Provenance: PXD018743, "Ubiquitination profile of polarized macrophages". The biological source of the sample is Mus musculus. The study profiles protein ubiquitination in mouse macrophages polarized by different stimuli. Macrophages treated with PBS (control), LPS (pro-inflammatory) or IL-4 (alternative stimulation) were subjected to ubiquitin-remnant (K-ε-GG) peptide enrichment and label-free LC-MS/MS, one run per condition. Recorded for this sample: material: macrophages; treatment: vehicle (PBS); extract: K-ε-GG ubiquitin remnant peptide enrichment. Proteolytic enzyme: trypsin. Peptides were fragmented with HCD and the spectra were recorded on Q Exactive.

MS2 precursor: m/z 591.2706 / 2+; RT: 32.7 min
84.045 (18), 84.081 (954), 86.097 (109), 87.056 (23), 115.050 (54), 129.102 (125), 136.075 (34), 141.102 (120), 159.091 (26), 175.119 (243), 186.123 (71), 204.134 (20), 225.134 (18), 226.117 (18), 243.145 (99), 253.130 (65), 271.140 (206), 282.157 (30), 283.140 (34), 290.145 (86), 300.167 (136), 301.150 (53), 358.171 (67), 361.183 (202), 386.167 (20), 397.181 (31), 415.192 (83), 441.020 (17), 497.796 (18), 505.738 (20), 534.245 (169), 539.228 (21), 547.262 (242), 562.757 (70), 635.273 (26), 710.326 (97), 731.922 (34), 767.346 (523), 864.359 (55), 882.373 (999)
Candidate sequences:
- GK(+114.04)DGYWADR, probability 0.99
Backbone bonds with an ion: 8 of 8 | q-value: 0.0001 | Residues the ladder does not order: none
Matched peaks: {"imm. Y": 136.08, "imm. W": 159.09, "y1": 175.12, "b2-H2O": 282.16, "b2-NH3": 283.14, "y2": 290.15, "b2": 300.17, "internal-K(+114.04)D": 358.17, "y3": 361.18, "b3-H2O": 397.18, "b3": 415.19, "y4": 547.26, "y8^2": 562.76, "b5": 635.27, "y5": 710.33, "y6": 767.35, "y7-H2O": 864.36, "y7": 882.37}